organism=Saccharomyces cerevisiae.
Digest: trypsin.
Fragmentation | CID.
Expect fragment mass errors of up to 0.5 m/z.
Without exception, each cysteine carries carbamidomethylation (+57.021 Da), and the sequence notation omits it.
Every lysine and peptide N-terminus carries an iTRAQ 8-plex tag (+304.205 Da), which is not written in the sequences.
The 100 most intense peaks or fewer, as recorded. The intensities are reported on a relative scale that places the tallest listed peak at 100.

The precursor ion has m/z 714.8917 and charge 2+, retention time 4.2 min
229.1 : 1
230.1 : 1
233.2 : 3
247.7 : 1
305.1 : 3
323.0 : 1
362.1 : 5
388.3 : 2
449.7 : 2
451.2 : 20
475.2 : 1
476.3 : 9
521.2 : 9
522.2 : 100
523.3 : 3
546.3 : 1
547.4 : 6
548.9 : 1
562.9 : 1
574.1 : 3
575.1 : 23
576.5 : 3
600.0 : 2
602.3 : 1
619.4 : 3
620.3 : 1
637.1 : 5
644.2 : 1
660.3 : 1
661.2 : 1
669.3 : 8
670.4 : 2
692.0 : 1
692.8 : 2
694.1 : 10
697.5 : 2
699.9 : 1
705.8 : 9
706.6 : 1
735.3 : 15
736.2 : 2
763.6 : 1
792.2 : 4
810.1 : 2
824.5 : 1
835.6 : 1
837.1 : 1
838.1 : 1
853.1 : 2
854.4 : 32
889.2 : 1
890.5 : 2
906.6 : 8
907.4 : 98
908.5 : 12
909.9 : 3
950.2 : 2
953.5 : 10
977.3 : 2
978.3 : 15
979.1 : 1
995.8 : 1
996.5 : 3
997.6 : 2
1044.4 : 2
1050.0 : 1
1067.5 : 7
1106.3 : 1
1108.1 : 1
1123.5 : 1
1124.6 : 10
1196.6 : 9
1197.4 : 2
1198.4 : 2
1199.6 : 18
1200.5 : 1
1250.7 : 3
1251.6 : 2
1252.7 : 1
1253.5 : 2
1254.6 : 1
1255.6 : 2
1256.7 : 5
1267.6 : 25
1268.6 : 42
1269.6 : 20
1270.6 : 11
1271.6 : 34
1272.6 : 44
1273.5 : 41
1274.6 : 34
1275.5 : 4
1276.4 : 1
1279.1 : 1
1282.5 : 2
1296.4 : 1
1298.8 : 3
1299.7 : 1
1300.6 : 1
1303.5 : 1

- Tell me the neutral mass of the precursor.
  It is 1427.769 Da, since (m/z − 1.00728) × 2 gives that value.

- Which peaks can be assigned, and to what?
    451.2 y1
  522.2 y2
  637.1 y3
  694.1 y4
  854.4 y5
  953.5 y6
  1067.5 y7
  362.1 b1
  476.3 b2
  575.1 b3
  735.3 b4
  792.2 b5
  907.4 b6
  978.3 b7
  619.4 y3-H2O
  547.4 a3
  705.8 precursor-H2O^2+
  523.3 y2 isotope
  620.3 y3-H2O isotope
  736.2 b4 isotope
  908.5 b6 isotope
  979.1 b7 isotope

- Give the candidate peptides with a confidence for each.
  1. GNVCGDAK - 0.99